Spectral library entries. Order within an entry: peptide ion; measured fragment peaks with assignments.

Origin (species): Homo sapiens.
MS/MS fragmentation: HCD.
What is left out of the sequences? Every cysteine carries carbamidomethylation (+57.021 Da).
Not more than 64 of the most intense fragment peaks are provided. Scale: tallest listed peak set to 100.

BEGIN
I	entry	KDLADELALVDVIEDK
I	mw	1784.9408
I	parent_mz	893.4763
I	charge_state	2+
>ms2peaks
126.704 ... 9
129.102 ... 100 y1-18
129.110 ... 8
130.086 ... 16 y1-17
136.076 ... 30
136.431 ... 9
147.113 ... 31 y1
226.117 ... 14 b2-18
233.165 ... 12
244.128 ... 26 b2
262.140 ... 72 y2
326.134 ... 64
345.626 ... 26
357.214 ... 23 b3
358.165 ... 22
373.171 ... 21 y3-18
391.182 ... 31 y3
395.971 ... 15
412.759 ... 16
428.254 ... 19 b4
439.221 ... 22
483.171 ... 23
504.266 ... 33 y4
543.277 ... 34 b5
554.210 ... 22
583.831 ... 17
603.332 ... 61 y5
625.248 ... 21
672.320 ... 18 b6
718.359 ... 34 y6
785.401 ... 59 b7
817.440 ... 49 y7
856.435 ... 54 b8
884.980 ... 22
930.507 ... 77 y8
969.531 ... 57 b9
1001.549 ... 84 y9
1002.525 ... 25
1068.575 ... 30
1104.549 ... 22
1114.634 ... 30 y10
1183.618 ... 71 b11
1243.667 ... 29 y11
1244.691 ... 26
1358.708 ... 55 y12
1430.708 ... 22
1657.847 ... 33 y15
END
Est. probability: 99%